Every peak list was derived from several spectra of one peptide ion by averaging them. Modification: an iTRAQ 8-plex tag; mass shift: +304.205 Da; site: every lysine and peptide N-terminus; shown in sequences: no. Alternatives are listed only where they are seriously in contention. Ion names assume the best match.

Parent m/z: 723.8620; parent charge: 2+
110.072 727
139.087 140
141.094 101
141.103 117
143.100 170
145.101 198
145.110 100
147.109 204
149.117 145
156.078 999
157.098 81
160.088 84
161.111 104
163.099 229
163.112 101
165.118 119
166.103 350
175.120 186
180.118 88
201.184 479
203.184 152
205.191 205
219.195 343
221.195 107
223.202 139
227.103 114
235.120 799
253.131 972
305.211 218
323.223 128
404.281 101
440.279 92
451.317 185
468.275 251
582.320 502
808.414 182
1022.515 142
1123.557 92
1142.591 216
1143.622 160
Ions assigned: {"156.078": "y1", "253.131": "y2", "468.275": "b1", "582.320": "b2", "808.414": "b4", "1022.515": "b6", "1123.557": "b7", "235.120": "y2-H2O", "440.279": "a1", "227.103": "internal PE", "110.072": "Imm-H", "305.211": "tag ion"}
Candidate peptides:
- YNPEVDTAPH (near certain, 99%)
Mods: only the fixed ones | Calculated monoisotopic mass: 1445.7094 Da | Intensity explained: 52% | Backbone bonds with an ion: 7 of 9 | Source protein: Fumarate reductase iron-sulfur subunit (frdB, P0AC47) | Protein's organism: Escherichia coli

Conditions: The sample analysed here came from Escherichia coli. Fragmentation used: HCD.